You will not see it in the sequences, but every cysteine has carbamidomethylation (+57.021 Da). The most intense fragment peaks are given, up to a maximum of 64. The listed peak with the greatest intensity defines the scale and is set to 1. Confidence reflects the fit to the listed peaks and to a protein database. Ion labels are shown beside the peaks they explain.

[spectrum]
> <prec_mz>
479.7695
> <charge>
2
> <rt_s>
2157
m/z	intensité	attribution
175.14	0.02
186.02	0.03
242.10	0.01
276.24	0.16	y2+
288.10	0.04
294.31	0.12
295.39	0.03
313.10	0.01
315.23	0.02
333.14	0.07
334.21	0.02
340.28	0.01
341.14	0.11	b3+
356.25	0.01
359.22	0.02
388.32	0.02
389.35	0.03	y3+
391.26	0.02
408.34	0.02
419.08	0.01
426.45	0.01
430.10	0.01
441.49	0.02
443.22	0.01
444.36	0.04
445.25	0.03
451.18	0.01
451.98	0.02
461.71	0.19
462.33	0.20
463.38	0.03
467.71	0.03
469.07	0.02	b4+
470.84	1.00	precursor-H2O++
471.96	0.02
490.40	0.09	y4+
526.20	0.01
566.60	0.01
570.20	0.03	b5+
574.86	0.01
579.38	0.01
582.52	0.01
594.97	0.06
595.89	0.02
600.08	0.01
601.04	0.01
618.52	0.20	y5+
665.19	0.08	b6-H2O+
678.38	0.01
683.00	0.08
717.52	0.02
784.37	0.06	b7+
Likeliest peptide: [Formyl]-VNVQTLTR (85%)
Calculated monoisotopic mass: 957.5243 Da; Mass error: +0.1 ppm; Share of listed intensity explained: 57%; Residues the ladder does not order: V1-V3

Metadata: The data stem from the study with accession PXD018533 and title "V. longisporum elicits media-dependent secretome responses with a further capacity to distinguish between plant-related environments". Origin (species): Verticillium longisporum. The sample: strain: Vl43; material: culture supernatant (exoproteome); medium: simulated xylem medium; time: 4 days in test medium after 4 days pre-culture. Proteolytic enzyme: trypsin. MS2 spectra: CID, acquired on LTQ Orbitrap Velos. The fragment scans are low resolution (about ±0.5 m/z).